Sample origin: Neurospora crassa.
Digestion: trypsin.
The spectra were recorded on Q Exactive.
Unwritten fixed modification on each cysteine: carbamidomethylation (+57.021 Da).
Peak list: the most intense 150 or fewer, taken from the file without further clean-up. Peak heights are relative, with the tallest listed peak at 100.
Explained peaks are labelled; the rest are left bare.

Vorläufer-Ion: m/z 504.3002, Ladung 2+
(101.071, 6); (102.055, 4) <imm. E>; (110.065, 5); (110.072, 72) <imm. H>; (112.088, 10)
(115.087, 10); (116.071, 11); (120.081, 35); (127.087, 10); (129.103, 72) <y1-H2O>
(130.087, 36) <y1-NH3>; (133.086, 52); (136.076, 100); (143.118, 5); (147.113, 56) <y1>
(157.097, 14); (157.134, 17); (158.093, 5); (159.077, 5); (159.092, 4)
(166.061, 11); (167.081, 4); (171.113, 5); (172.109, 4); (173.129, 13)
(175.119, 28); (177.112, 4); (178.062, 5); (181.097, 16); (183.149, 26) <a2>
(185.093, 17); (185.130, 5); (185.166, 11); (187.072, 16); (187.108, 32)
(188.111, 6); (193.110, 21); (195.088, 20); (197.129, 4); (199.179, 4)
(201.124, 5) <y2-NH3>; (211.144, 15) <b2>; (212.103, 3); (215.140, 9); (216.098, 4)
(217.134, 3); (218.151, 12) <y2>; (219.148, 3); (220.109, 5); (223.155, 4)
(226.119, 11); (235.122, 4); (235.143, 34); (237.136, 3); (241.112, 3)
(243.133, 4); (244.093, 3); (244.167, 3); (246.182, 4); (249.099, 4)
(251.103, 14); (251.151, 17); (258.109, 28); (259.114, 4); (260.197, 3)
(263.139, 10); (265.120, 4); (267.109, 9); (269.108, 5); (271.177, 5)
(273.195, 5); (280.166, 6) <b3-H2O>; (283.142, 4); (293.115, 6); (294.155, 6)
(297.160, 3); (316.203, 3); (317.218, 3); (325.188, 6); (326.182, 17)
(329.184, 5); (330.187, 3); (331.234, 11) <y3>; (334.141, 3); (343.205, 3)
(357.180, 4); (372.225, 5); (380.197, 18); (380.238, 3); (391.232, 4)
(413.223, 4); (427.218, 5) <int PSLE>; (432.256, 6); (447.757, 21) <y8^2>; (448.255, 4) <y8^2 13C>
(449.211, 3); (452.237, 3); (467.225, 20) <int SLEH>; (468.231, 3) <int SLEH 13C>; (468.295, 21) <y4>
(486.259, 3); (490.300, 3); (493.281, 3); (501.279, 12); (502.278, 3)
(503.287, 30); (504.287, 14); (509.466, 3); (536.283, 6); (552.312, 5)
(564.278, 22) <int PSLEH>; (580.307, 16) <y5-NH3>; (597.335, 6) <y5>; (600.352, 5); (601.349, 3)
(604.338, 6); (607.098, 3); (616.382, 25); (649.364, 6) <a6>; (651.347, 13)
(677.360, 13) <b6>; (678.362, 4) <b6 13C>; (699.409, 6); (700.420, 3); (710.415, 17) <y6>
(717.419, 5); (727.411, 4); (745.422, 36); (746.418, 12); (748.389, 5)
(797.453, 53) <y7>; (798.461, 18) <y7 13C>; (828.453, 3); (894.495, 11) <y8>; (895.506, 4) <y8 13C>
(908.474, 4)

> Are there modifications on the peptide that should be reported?
No reportable modification.

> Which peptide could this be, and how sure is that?
LPSLEHLAK - 99%